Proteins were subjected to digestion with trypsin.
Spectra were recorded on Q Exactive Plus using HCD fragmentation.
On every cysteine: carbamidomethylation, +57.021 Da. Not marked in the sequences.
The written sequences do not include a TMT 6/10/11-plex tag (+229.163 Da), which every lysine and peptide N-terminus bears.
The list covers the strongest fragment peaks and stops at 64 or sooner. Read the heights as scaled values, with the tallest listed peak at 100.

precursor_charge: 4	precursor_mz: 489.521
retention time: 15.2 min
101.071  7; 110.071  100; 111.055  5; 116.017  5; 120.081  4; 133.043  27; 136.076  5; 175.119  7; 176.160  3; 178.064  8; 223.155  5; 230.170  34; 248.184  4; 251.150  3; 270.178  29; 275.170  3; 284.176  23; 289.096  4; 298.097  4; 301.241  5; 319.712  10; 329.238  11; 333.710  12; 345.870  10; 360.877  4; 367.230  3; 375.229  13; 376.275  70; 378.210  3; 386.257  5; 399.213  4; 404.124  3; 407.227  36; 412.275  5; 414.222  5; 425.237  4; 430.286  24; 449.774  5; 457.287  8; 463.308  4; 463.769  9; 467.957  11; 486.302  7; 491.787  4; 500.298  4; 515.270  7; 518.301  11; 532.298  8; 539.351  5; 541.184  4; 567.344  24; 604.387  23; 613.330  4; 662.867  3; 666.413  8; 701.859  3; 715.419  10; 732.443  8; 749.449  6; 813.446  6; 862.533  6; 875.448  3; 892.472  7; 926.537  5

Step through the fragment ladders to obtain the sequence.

In neutral form, the 4+ precursor at m/z 489.521 has a mass of 1954.055 Da.

y series from the C-terminal end, starting value H2O + H+ (19.018):
y1 376.275: +357.257 = K(+229.16)
y3 604.387: +228.112 = a gap that could be D + L/I, or E + V, or M + P
y4 732.443: +128.056 = Q
y5 892.472: +160.029 = C(+57.02)
Mass difference, last y ion to MH+: 1062.59 = a stretch of undetermined residues

With a proton (1.007) as the starting point, the b ladder from the N-terminus reads:
b1 329.238: +328.231 = V with the terminal +229.16
b2 430.286: +101.048 = T
b3 567.344: +137.058 = H
b4 666.413: +99.069 = V
b5 813.446: +147.033 = M(+15.99)
b6 926.537: +113.091 = L/I

Joining the ladders at b 926.537 and y 892.472: 137.06 = H

Partial sequence: VTHVM(+15.99)LHCQ[228.112 Da]K. Read L as L or I.

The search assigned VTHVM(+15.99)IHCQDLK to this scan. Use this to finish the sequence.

228.112 = DL (calculated 228.111)
The peptide's calculated mass is 1954.053 Da.

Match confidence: 99%
Assigned peaks:
101.071 → imm Q
110.071 → imm H
133.043 → imm C(cam)
223.155 → int IH-CO
230.170 → tag ion
251.150 → int IH
275.170 → b3-H2O++
284.176 → b3++
289.096 → int CQ
298.097 → int HC
301.241 → a1
329.238 → b1
333.710 → b4++
376.275 → y1
404.124 → int CQD
407.227 → b5++
412.275 → b2-H2O
430.286 → b2
463.769 → b6++
515.270 → y6++
532.298 → b7++
539.351 → a3
541.184 → int HCQD
567.344 → b3
604.387 → y3
666.413 → b4
715.419 → y4-NH3
732.443 → y4
749.449 → b5-CH4SO
813.446 → b5
862.533 → b6-CH4SO
875.448 → y5-NH3
892.472 → y5
926.537 → b6